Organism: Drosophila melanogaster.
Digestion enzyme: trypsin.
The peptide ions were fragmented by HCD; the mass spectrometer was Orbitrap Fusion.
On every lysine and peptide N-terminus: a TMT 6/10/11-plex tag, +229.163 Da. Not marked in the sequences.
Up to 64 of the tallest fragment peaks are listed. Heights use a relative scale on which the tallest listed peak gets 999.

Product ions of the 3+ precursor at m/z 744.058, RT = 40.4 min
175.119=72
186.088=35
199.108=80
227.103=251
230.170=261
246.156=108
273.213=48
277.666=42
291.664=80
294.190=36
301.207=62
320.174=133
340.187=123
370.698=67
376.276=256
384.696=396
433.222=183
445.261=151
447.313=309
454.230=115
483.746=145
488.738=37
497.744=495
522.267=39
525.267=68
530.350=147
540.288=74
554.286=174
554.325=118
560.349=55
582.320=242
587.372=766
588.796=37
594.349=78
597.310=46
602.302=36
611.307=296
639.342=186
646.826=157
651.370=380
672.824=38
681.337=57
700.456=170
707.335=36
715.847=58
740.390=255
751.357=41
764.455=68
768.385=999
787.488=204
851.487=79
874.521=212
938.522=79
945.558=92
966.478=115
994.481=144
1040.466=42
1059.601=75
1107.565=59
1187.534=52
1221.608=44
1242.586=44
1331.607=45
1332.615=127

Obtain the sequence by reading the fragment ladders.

The precursor m/z of 744.058 at charge 3+ translates to a neutral mass of 2229.152 Da.

y ions read from the C-terminal end; the starting point is water plus a proton (19.018):
y1 376.276: +357.258 = K(+229.16)
y2 447.313: +71.037 = A
y3 594.349: +147.036 = M(+15.99)
y4 651.370: +57.021 = G
y5 764.455: +113.085 = L/I
y6 851.487: +87.032 = S
y7 938.522: +87.035 = S
Spacing between the final y ion and MH+: 1291.64 = a gap (residues unknown)

The b series is read from the N-terminus and starts from a proton (1.007):
b2 445.261: +444.254 = maybe N + T, or Q + S, after taking off the terminal +229.16; order not shown
b3 582.320: +137.059 = H
b4 639.342: +57.022 = G
b5 768.385: +129.043 = E
b7 994.481: +226.096 = maybe E + P; order not shown
b8 1107.565: +113.084 = L/I
b9 1221.608: +114.043 = N

Between the cleavages of b 1221.608 and y 938.522, by the precursor mass: 71.04 = A

Sequence with mass gaps: (444.254 Da)HGE(226.096 Da)LNASSLGM(+15.99)AK. Mass does not tell L from I, so L stands for either.

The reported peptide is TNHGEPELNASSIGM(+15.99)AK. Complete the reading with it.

444.254: (+229.16)-TN, 444.254 by calculation
226.096: PE, 226.095 by calculation
Its calculated mass is 2229.147 Da, and the precursor gives 2229.152.

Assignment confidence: secure, 99%
Marked peaks: 376.276 (y1); 447.313 (y2); 594.349 (y3); 651.370 (y4); 764.455 (y5); 851.487 (y6); 938.522 (y7); 445.261 (b2); 582.320 (b3); 291.664 (b3++); 639.342 (b4); 320.174 (b4++); 768.385 (b5); 384.696 (b5++); 433.222 (b6++); 994.481 (b7); 497.744 (b7++); 1107.565 (b8); 554.286 (b8++); 1221.608 (b9); 611.307 (b9++); 646.826 (b10++); 530.350 (y3-CH4SO); 587.372 (y4-CH4SO); 700.456 (y5-CH4SO); 787.488 (y6-CH4SO); 874.521 (y7-CH4SO); 945.558 (y8-CH4SO); 1059.601 (y9-CH4SO); 751.357 (b5-NH3); 488.738 (b7-H2O++); 602.302 (b9-H2O++); 681.337 (b11-H2O++); 554.325 (a3); 740.390 (a5); 186.088 (int(NA)); 199.108 (int(EP-CO)); 227.103 (int(EP)); 340.187 (int(PEL)); 454.230 (int(PELN)); 525.267 (int(PELNA)); 230.170 (intact tag)